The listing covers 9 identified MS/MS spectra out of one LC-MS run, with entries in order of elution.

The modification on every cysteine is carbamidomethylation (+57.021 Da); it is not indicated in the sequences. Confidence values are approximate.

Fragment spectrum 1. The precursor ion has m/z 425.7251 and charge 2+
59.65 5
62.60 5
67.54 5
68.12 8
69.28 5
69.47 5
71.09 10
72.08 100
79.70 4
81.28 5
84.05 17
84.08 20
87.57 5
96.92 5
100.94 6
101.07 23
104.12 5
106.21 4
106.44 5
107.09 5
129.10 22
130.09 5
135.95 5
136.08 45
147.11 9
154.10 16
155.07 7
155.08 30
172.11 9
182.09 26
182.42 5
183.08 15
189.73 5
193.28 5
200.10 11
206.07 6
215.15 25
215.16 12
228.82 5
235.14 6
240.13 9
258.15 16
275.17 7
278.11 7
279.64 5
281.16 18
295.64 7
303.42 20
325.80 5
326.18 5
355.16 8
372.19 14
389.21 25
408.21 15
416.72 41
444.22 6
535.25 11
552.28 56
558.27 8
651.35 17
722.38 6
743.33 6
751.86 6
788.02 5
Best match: QAVYNQK, probability 98%
Elemental formula: C37H59N11O12; Explained intensity: 64%; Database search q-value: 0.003; Taxon: Candidatus Nitrospira; Observed mass: 849.436 Da; Order not fixed by the main ion series: none
Fragment matches: 147.11 -> y1, 275.17 -> y2, 389.21 -> y3, 552.28 -> y4, 651.35 -> y5, 326.18 -> y5²⁺, 722.38 -> y6, 200.10 -> b2, 129.10 -> y1-H2O, 130.09 -> y1-NH3, 258.15 -> y2-NH3, 372.19 -> y3-NH3, 535.25 -> y4-NH3, 182.09 -> b2-H2O, 183.08 -> b2-NH3, 281.16 -> b3-H2O, 444.22 -> b4-H2O, 558.27 -> b5-H2O, 101.07 -> a1, 172.11 -> a2, 416.72 -> precursor-H2O²⁺, 278.11 -> internal-YN, 72.08 -> imm V, 84.05 -> imm Q-NH3, 84.08 -> imm K-NH3, 136.08 -> imm Y

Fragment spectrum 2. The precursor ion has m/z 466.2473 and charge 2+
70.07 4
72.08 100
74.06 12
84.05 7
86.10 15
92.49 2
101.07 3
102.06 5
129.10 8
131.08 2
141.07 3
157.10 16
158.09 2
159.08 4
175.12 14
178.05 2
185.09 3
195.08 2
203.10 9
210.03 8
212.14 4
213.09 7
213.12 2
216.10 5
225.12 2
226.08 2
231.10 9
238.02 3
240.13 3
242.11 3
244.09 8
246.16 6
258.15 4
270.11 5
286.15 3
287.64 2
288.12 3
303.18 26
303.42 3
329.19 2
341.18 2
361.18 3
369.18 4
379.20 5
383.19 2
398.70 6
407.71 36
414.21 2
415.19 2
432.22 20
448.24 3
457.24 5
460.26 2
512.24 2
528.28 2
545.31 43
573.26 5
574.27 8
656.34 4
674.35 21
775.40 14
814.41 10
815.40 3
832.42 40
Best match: VGTELEQR, probability 99%
Elemental formula: C38H66N12O15; Explained intensity: 83%; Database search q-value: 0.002; Taxon: Candidatus Nitrospira; Observed mass: 930.480 Da; Order not fixed by the main ion series: none
Fragment matches: 175.12 -> y1, 303.18 -> y2, 432.22 -> y3, 545.31 -> y4, 674.35 -> y5, 775.40 -> y6, 832.42 -> y7, 157.10 -> b2, 258.15 -> b3, 158.09 -> y1-NH3, 286.15 -> y2-NH3, 414.21 -> y3-H2O, 415.19 -> y3-NH3, 528.28 -> y4-NH3, 656.34 -> y5-H2O, 379.20 -> y6-H2O²⁺, 814.41 -> y7-H2O, 815.40 -> y7-NH3, 407.71 -> y7-H2O²⁺, 240.13 -> b3-H2O, 369.18 -> b4-H2O, 129.10 -> a2, 457.24 -> precursor-H2O²⁺, 131.08 -> internal-GT-CO, 141.07 -> internal-GT-H2O, 159.08 -> internal-GT, 203.10 -> internal-TE-CO, 213.09 -> internal-TE-H2O, 231.10 -> internal-TE, 270.11 -> internal-GTE-H2O, 288.12 -> internal-GTE, 72.08 -> imm V, 74.06 -> imm T, 84.05 -> imm E-H2O, 86.10 -> imm L/I, 101.07 -> imm Q, 102.06 -> imm E

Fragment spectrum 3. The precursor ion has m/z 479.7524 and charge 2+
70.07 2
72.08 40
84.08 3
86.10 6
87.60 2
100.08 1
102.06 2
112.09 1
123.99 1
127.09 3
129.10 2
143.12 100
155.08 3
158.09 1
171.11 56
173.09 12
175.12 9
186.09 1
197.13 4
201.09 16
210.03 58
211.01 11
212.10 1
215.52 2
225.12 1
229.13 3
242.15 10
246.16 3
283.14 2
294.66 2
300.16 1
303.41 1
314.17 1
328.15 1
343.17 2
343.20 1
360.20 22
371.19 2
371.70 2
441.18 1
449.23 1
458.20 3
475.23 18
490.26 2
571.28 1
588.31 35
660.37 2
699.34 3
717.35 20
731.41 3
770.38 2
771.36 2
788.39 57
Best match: AVAEIDNAR, probability 99%
Elemental formula: C39H67N13O15; Explained intensity: 80%; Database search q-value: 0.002; Taxon: Candidatus Nitrospira; Observed mass: 957.490 Da; Order not fixed by the main ion series: A1-V2
Fragment matches: 175.12 -> y1, 246.16 -> y2, 360.20 -> y3, 475.23 -> y4, 588.31 -> y5, 294.66 -> y5²⁺, 717.35 -> y6, 788.39 -> y7, 171.11 -> b2, 242.15 -> b3, 371.19 -> b4, 158.09 -> y1-NH3, 229.13 -> y2-NH3, 343.17 -> y3-NH3, 458.20 -> y4-NH3, 571.28 -> y5-NH3, 699.34 -> y6-H2O, 770.38 -> y7-H2O, 771.36 -> y7-NH3, 143.12 -> a2, 343.20 -> a4, 173.09 -> internal-AE-CO, 186.09 -> internal-NA, 201.09 -> internal-AE, 300.16 -> internal-VAE, 314.17 -> internal-AEI, 72.08 -> imm V, 86.10 -> imm L/I, 102.06 -> imm E, 112.09 -> imm R-NH3

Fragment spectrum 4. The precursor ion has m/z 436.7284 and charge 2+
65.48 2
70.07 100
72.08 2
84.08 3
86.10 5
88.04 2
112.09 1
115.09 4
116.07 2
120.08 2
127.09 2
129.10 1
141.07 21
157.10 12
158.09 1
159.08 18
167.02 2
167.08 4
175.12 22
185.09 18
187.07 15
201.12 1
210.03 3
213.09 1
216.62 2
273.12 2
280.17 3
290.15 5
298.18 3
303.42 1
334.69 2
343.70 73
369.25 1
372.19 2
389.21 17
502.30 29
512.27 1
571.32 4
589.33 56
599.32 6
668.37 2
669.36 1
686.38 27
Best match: ADPSLVDR, probability 98%
Elemental formula: C36H61N11O14; Explained intensity: 89%; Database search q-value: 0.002; Taxon: Candidatus Nitrospira; Observed mass: 871.442 Da; Order not fixed by the main ion series: A1-D2
Fragment matches: 175.12 -> y1, 290.15 -> y2, 389.21 -> y3, 502.30 -> y4, 589.33 -> y5, 686.38 -> y6, 343.70 -> y6²⁺, 187.07 -> b2, 158.09 -> y1-NH3, 273.12 -> y2-NH3, 372.19 -> y3-NH3, 571.32 -> y5-H2O, 668.37 -> y6-H2O, 669.36 -> y6-NH3, 334.69 -> y6-H2O²⁺, 159.08 -> a2, 157.10 -> internal-PS-CO, 167.08 -> internal-PS-H2O, 185.09 -> internal-PS, 201.12 -> internal-SL, 213.09 -> internal-DP, 280.17 -> internal-PSL-H2O, 298.18 -> internal-PSL, 512.27 -> internal-PSLVD, 70.07 -> imm P, 72.08 -> imm V, 86.10 -> imm L/I, 88.04 -> imm D, 112.09 -> imm R-NH3

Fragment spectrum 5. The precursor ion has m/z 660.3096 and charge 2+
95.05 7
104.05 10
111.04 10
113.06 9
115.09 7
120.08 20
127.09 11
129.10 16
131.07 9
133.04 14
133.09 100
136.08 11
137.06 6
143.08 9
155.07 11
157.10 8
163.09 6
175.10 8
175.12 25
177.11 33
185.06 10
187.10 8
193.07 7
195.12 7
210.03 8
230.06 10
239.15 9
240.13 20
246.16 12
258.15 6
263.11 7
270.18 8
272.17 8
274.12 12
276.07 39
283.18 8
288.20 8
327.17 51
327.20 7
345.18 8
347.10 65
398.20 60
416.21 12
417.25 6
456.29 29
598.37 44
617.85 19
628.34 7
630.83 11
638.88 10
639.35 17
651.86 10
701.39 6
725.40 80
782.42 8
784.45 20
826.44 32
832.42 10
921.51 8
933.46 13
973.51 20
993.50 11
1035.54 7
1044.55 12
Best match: CDAFTPGDALPR, probability 99%
Elemental formula: C56H86N16O19S; Explained intensity: 32%; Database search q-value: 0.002; Taxon: Candidatus Nitrospira; Observed mass: 1318.605 Da; Order not fixed by the main ion series: C1-D2, G7-D8, A9-L10
Fragment matches: 175.12 -> y1, 272.17 -> y2, 456.29 -> y4, 628.34 -> y6, 725.40 -> y7, 826.44 -> y8, 973.51 -> y9, 1044.55 -> y10, 276.07 -> b2, 347.10 -> b3, 133.04 -> a1, 120.08 -> imm F

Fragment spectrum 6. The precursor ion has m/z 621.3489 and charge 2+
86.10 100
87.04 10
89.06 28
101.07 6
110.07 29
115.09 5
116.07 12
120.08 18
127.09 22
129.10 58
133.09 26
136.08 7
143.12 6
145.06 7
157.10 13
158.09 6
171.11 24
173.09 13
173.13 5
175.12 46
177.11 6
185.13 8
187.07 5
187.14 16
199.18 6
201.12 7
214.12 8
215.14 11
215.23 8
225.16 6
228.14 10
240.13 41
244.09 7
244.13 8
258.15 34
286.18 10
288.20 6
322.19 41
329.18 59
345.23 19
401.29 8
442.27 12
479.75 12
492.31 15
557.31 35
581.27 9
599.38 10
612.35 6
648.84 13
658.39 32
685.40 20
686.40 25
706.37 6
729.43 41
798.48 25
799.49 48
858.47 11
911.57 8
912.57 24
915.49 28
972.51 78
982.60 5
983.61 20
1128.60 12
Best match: LGVGGEAGAELLR, probability 99%
Elemental formula: C53H92N16O18; Explained intensity: 33%; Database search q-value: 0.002; Taxon: Candidatus Nitrospira; Observed mass: 1240.683 Da; Order not fixed by the main ion series: G8-E10
Fragment matches: 175.12 -> y1, 288.20 -> y2, 401.29 -> y3, 658.39 -> y6, 729.43 -> y7, 858.47 -> y8, 915.49 -> y9, 972.51 -> y10, 1128.60 -> y12, 171.11 -> b2, 158.09 -> y1-NH3, 143.12 -> a2, 612.35 -> precursor-H2O²⁺, 214.12 -> internal-GVG, 244.09 -> internal-GGE, 86.10 -> imm L/I

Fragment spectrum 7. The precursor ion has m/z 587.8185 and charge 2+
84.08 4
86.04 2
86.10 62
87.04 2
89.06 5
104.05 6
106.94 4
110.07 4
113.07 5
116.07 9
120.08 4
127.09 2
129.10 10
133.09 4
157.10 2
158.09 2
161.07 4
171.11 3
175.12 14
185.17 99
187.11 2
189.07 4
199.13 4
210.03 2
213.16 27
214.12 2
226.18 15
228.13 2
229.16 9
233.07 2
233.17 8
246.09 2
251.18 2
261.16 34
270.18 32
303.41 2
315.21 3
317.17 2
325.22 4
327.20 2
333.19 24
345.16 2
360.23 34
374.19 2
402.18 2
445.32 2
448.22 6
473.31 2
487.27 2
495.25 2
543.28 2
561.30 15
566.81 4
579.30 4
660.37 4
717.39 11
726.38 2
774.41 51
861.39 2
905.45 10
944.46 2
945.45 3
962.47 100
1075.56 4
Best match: VIGMGGVLDSAR, probability 99%
Elemental formula: C49H87N15O16S; Explained intensity: 72%; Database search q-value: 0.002; Taxon: Candidatus Nitrospira; Observed mass: 1173.622 Da; Order not fixed by the main ion series: S10-A11
Fragment matches: 175.12 -> y1, 333.19 -> y3, 448.22 -> y4, 561.30 -> y5, 660.37 -> y6, 717.39 -> y7, 774.41 -> y8, 905.45 -> y9, 962.47 -> y10, 1075.56 -> y11, 213.16 -> b2, 270.18 -> b3, 158.09 -> y1-NH3, 944.46 -> y10-H2O, 945.45 -> y10-NH3, 185.17 -> a2, 579.30 -> precursor-NH3²⁺, 129.10 -> internal-GV-CO, 157.10 -> internal-GV, 161.07 -> internal-GM-CO, 171.11 -> internal-IG, 189.07 -> internal-GM, 214.12 -> internal-GGV, 246.09 -> internal-GMG, 327.20 -> internal-GGVL, 345.16 -> internal-MGGV, 86.10 -> imm L/I, 104.05 -> imm M

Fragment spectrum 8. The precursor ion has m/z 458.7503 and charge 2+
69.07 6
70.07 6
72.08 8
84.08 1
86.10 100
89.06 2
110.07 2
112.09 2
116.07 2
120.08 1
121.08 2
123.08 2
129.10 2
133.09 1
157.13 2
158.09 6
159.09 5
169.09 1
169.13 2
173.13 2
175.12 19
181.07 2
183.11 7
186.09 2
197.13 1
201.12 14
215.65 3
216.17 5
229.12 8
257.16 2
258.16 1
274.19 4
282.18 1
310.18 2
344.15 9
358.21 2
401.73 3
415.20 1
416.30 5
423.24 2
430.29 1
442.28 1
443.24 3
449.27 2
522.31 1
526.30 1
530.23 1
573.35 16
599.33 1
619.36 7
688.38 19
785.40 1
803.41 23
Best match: IDDIWVR, probability 95%
Elemental formula: C42H65N11O12; Explained intensity: 73%; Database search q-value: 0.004; Taxon: Candidatus Nitrospira; Observed mass: 915.486 Da; Order not fixed by the main ion series: I4-W5
Fragment matches: 175.12 -> y1, 274.19 -> y2, 573.35 -> y4, 688.38 -> y5, 803.41 -> y6, 229.12 -> b2, 344.15 -> b3, 158.09 -> y1-NH3, 257.16 -> y2-NH3, 443.24 -> y3-NH3, 201.12 -> a2, 415.20 -> internal-DIW, 530.23 -> internal-DDIW, 72.08 -> imm V, 86.10 -> imm L/I, 112.09 -> imm R-NH3, 159.09 -> imm W

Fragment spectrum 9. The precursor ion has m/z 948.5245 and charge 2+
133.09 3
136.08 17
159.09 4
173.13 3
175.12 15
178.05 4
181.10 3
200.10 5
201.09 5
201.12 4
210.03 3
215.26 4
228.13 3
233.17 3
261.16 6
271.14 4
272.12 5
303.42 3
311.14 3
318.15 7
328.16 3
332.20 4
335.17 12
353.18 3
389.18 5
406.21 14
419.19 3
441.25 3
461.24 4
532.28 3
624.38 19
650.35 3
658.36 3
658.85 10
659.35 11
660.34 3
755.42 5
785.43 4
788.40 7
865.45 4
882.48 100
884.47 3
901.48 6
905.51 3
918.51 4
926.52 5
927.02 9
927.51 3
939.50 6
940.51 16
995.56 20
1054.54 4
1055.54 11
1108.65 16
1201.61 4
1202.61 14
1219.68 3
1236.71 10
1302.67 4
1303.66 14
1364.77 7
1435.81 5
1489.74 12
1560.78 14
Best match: LFAEAQQLIPGGVNSPVR, probability 99%
Elemental formula: C85H138N24O25; Explained intensity: 48%; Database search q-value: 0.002; Taxon: Candidatus Nitrospira; Observed mass: 1895.034 Da; Order not fixed by the main ion series: L1-F2, G11-V17
Fragment matches: 175.12 -> y1, 785.43 -> y8, 882.48 -> y9, 995.56 -> y10, 1108.65 -> y11, 1236.71 -> y12, 1364.77 -> y13, 1435.81 -> y14, 261.16 -> b2, 332.20 -> b3, 461.24 -> b4, 532.28 -> b5, 660.34 -> b6, 788.40 -> b7, 901.48 -> b8, 441.25 -> y4-NH3, 865.45 -> y9-NH3, 1219.68 -> y12-NH3, 233.17 -> a2, 200.10 -> internal-AQ, 201.09 -> internal-AE, 271.14 -> internal-GVN, 272.12 -> internal-AEA, 328.16 -> internal-AQQ, 419.19 -> internal-FAEA

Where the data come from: Sample origin: Candidatus Nitrospira inopinata. Peptides were generated by digestion with trypsin. Acquisition: HCD on Q Exactive HF.